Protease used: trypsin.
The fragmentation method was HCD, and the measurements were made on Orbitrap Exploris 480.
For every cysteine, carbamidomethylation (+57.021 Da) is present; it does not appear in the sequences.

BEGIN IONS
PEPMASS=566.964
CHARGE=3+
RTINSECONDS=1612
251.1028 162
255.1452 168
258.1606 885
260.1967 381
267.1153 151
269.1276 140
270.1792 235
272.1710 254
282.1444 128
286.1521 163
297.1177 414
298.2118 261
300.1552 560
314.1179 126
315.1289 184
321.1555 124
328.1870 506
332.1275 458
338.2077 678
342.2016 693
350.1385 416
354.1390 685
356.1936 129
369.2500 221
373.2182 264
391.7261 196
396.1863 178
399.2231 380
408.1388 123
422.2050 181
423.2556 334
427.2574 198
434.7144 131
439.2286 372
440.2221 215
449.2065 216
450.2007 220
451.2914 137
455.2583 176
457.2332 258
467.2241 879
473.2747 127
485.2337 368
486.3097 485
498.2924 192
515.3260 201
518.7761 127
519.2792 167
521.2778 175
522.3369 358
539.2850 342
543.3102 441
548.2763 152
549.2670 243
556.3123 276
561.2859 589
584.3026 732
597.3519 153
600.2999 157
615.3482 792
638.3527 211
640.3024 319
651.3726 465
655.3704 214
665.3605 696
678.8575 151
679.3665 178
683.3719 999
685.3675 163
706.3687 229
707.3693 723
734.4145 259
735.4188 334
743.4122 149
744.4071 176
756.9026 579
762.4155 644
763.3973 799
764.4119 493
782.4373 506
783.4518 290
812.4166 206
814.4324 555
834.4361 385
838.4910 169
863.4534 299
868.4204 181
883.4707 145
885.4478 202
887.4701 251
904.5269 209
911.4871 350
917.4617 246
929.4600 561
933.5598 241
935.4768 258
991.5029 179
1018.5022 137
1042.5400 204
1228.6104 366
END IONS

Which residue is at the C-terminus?
K = lysine.

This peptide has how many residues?
Length: 14 residues.

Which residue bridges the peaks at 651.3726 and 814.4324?
The gap comes to 163.0598. The residue that fits is tyrosine (Y), residue mass 163.0633.

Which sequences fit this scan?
{"WVGKGELDYEVYLK": 0.99}

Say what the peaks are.
258.1606 a2
260.1967 y2
282.1444 int. GEL-H2O
286.1521 b2
300.1552 int. GEL
408.1388 int. DYE
423.2556 y3
434.7144 b8-NH3²⁺
522.3369 y4
561.2859 precursor-NH3³⁺
640.3024 b6-NH3
651.3726 y5
678.8575 y11²⁺
707.3693 y12²⁺
756.9026 y13²⁺
814.4324 y6
868.4204 b8-NH3
885.4478 b8
929.4600 y7
1042.5400 y8
1228.6104 y10
Probable co-eluting peptide: RLMAAYGATFELTPR/3 at m/z 566.30, with y2 272.1710, y3 373.2182, b5 543.3102, y5 615.3482, b6 706.3687, y6 762.4155, b7 763.3973, b9 935.4768